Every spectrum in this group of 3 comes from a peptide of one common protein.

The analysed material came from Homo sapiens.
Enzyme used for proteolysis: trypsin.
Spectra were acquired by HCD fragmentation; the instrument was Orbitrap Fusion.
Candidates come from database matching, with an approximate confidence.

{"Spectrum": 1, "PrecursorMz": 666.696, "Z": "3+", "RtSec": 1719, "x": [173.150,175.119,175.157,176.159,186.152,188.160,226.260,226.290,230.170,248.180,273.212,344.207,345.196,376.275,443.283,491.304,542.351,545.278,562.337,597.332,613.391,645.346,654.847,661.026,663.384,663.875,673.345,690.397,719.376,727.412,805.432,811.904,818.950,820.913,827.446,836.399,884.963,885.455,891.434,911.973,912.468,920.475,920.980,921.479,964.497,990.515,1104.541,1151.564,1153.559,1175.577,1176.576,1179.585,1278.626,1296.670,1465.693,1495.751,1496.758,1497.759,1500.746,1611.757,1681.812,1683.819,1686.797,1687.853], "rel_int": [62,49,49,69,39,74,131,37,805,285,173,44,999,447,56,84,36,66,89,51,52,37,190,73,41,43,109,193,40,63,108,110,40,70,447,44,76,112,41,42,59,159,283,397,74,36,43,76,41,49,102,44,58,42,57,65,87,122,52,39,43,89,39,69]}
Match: [TMT6plex]-N[Deamidated]AEQYK[TMT6plex]DQADK[TMT6plex]
Confidence: confident, 99%
Annotated peaks: y1+ (376.275), y2+ (491.304), y3+ (562.337), y4+ (690.397), y5+ (805.432), y7++ (663.384), y8++ (727.412), y10++ (827.446), b1+ (345.196), b3+ (545.278), b4+ (673.345), b5+ (836.399), b6++ (597.332), b7++ (654.847), b10++ (811.904), p-NH3+++ (661.026), tag ion (230.170)

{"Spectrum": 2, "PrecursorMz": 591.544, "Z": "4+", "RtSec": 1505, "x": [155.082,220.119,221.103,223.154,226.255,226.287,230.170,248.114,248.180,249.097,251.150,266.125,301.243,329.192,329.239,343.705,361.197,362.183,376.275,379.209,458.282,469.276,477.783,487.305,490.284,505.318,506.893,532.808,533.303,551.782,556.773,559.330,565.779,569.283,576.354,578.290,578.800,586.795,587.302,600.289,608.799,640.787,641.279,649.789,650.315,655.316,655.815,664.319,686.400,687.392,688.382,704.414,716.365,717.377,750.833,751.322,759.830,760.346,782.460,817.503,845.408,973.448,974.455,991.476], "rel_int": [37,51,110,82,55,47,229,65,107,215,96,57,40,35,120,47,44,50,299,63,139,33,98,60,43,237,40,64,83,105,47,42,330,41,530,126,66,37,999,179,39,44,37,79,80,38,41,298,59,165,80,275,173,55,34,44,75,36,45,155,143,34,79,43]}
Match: [TMT6plex]-VEEEEERC[Trioxidation]QHLQAEK[TMT6plex]
Confidence: fairly confident, 90%
Annotated peaks: y1+ (376.275), y2+ (505.318), y3+ (576.354), y4+ (704.414), y5+ (817.503), y6++ (477.783), b1+ (329.239), b2+ (458.282), b4+ (716.365), b5+ (845.408), b6+ (974.455), b7++ (565.779), b8++ (641.279), y2-H2O+ (487.305), y4-H2O+ (686.400), y4-NH3+ (687.392), y4-H2O++ (343.705), y7-H2O++ (532.808), y7-NH3++ (533.303), y8-NH3++ (608.799), b7-H2O++ (556.773), a1+ (301.243), a3+ (559.330), internal HL-CO (223.154), internal HL (251.150), internal QH (266.125), internal QHL (379.209), tag ion (230.170)

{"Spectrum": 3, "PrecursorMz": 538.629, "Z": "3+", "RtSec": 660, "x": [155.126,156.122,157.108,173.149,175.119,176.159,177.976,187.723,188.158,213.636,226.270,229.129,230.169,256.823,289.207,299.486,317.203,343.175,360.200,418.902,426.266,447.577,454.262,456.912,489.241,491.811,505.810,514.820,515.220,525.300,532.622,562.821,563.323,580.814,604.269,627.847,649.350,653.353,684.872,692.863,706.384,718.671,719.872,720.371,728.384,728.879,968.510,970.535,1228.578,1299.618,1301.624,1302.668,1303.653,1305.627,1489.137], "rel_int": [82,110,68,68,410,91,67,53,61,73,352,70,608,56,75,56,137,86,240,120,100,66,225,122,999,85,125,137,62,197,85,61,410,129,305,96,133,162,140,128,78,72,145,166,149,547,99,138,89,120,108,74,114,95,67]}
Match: [TMT6plex]-SHAQK[TMT6plex]N[Deamidated]ENAR
Confidence: confident, 99%
Annotated peaks: y1+ (175.119), y3+ (360.200), y4+ (489.241), y5+ (604.269), y8++ (580.814), y9++ (649.350), b1+ (317.203), b2+ (454.262), b3+ (525.300), b4+ (653.353), b5++ (505.810), b6++ (563.323), b7++ (627.847), b8++ (684.872), y1-H2O+ (157.108), y2-NH3+ (229.129), y3-NH3+ (343.175), a1+ (289.207), a2+ (426.266), p-H2O+++ (532.622), tag ion (230.169)

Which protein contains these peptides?
Myosin-9 (MYH9, P35579).